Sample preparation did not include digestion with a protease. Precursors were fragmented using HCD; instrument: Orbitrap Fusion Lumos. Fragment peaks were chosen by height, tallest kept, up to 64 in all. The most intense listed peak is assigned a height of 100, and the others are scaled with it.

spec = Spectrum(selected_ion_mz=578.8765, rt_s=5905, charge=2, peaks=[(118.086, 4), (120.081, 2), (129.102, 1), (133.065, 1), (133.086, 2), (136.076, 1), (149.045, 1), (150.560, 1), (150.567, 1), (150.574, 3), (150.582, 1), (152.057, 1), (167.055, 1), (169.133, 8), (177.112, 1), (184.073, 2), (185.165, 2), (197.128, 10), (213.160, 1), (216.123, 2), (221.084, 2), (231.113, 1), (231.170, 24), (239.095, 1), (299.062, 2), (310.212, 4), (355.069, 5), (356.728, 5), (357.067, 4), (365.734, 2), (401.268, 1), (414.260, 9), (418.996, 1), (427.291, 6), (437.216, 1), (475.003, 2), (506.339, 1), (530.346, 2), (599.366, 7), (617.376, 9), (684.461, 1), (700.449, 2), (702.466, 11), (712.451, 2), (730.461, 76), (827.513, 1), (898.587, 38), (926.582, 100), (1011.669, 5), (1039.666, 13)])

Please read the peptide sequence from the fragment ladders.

Precursor record: m/z 578.8765 | charge 2+ | neutral mass 1155.738 Da.

y ions read from the C-terminal end; the starting point is water plus a proton (19.018):
y1 118.086: +99.068 = V
y2 231.170: +113.084 = L/I
y4 427.291: +196.121 = a gap that could be P + V
From the last y ion up to MH+: 729.45 = a gap that this step does not resolve

Reading the b ions from the N-terminus, with a proton (1.007) as the start:
b? 530.346: +529.339 = a gap that this step does not resolve
b? 617.376: +87.030 = S
b? 730.461: +113.085 = L/I
b? 827.513: +97.052 = P
b? 926.582: +99.069 = V
b? 1039.666: +113.084 = L/I
Going from the last b ion to the whole peptide (MH+ minus water): 99.07 = V

These singly charged ions give only part of the sequence: [529.339 Da]SLPVLV. L is written for L/I.

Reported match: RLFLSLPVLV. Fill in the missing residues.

- RLFL: calculated 529.338, observed 529.339
Whole peptide: calculated 1155.738 Da, measured 1155.738.

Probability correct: 0.99
Matched peaks: 118.086 y1 | 120.081 immonium F | 169.133 internal PV-CO | 197.128 internal PV | 213.160 y2-H2O | 231.170 y2 | 310.212 internal LPV | 356.728 b6-H2O^2 | 365.734 b6^2 | 414.260 b7^2 | 427.291 y4 | 530.346 b4 | 599.366 b5-H2O | 617.376 b5 | 702.466 a6 | 712.451 b6-H2O | 730.461 b6 | 827.513 b7 | 898.587 a8 | 926.582 b8 | 1011.669 a9 | 1039.666 b9